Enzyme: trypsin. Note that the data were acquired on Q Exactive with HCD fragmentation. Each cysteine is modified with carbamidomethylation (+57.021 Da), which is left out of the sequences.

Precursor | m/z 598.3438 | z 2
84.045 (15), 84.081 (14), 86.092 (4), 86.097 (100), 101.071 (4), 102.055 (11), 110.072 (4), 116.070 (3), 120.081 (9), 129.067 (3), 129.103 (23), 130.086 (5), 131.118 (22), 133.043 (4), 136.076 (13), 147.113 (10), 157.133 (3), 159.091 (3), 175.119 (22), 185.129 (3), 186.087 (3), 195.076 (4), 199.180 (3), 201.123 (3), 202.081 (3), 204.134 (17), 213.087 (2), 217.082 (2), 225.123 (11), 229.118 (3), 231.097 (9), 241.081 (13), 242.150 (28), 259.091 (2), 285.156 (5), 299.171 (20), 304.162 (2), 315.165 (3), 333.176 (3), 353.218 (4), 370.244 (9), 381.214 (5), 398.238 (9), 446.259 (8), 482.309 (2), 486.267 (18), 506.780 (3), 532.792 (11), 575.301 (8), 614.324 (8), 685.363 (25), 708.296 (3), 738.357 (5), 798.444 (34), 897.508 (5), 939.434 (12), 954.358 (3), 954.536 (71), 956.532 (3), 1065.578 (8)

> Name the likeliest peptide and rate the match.
IQGVIAQPVDR
Confidence: 0.99
Close rivals: none in contention

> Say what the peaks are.
immonium Q-NH3 = 84.045, immonium L/I = 86.097, immonium Q = 101.071, int IA-CO = 157.133, y1 = 175.119, int IA = 185.129, int QG = 186.087, b2-NH3 = 225.123, b2 = 242.150, int QGV = 285.156, b3 = 299.171, a4 = 370.244, b4-NH3 = 381.214, b4 = 398.238, y4 = 486.267, y10-H2O(2+) = 532.792, y5 = 614.324, y6 = 685.363, y7 = 798.444, y8 = 897.508, y9 = 954.536